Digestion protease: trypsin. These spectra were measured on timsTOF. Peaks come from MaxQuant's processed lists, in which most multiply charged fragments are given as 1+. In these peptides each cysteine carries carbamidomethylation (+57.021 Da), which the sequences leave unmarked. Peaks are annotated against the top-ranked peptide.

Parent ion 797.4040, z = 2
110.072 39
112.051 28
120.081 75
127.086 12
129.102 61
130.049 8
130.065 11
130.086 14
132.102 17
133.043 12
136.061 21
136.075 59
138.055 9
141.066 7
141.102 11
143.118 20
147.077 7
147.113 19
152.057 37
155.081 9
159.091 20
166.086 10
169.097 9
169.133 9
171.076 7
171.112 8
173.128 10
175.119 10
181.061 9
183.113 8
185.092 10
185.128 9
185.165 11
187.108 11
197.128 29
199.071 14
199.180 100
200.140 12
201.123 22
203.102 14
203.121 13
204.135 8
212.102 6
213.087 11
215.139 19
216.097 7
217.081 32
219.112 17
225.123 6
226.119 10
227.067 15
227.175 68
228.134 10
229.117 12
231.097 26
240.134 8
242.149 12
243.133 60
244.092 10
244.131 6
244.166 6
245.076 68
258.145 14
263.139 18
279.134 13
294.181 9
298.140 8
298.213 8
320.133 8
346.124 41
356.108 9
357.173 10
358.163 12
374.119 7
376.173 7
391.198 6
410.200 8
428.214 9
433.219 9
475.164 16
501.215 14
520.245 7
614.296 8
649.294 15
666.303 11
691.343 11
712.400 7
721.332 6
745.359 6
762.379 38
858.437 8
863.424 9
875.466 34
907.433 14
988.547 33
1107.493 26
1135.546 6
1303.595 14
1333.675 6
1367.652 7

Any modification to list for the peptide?
No modifications to list.

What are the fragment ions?
132.102 (y1 +L), 376.173 (y3 +DE), 1367.652 (y12), 227.175 (b2 +IL), 298.213 (b3 +A), 712.400 (b7), 875.466 (b8 +Y), 988.547 (b9 +I), 1333.675 (b12 +TED), 243.133 (y2-H2O), 358.163 (y3-H2O), 858.437 (b8-NH3), 199.180 (a2), 242.149 (LAG internal), 244.092 (AGD internal), 346.124 (TED internal), 356.108 (EDE-H2O internal), 374.119 (EDE internal), 391.198 (NYI internal), 475.164 (TEDE internal), 136.075 (Imm-Y)

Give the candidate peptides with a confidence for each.
ILAGDKNYITEDEL - 0.99

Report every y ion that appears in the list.
y1, y3 and y12.

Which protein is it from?
Alpha-actinin-1 (Actn1, Q7TPR4), residues 835 to 848.